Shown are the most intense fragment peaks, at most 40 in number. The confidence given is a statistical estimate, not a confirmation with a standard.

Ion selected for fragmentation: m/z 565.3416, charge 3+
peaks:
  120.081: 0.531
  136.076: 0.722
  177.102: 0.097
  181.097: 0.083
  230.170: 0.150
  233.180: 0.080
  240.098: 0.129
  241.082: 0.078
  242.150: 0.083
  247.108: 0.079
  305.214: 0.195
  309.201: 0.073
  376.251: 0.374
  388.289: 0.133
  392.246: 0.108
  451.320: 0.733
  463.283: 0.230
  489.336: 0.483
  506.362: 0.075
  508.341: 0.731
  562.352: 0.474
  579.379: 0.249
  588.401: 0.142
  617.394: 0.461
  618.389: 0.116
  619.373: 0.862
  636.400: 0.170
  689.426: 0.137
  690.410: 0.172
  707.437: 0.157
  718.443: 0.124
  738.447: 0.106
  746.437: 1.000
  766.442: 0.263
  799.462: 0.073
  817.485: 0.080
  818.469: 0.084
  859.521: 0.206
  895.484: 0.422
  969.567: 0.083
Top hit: (+304.21)-ALQELQQQK(+304.21) 99%
Error: +0.6 ppm
Intensity explained: 48%
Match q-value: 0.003
Protein match: Early endosome antigen 1 (EEA1, A0A9F5MV58)
Residues: 812-820
Protein's organism: Python bivittatus
Measured neutral mass: 1693.003 Da
Fragment annotation: internal-LQ = 242.150, whole tag = 305.214, b1+ = 376.251, y1+ = 451.320, b2+ = 489.336, y2-NH3+ = 562.352, y2+ = 579.379, b3+ = 617.394, y3-H2O+ = 689.426, y3-NH3+ = 690.410, y3+ = 707.437, a4+ = 718.443, b4+ = 746.437, y4-H2O+ = 817.485, y4-NH3+ = 818.469, b5+ = 859.521, b6-H2O+ = 969.567

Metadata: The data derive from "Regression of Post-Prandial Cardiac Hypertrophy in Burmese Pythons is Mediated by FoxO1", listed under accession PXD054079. Species sampled: Python bivittatus. Peptides were produced with trypsin as the protease. Spectra from Q Exactive HF-X. These are deconvoluted peaks, so an ion of higher charge, the precursor included, can appear at its 1+ m/z.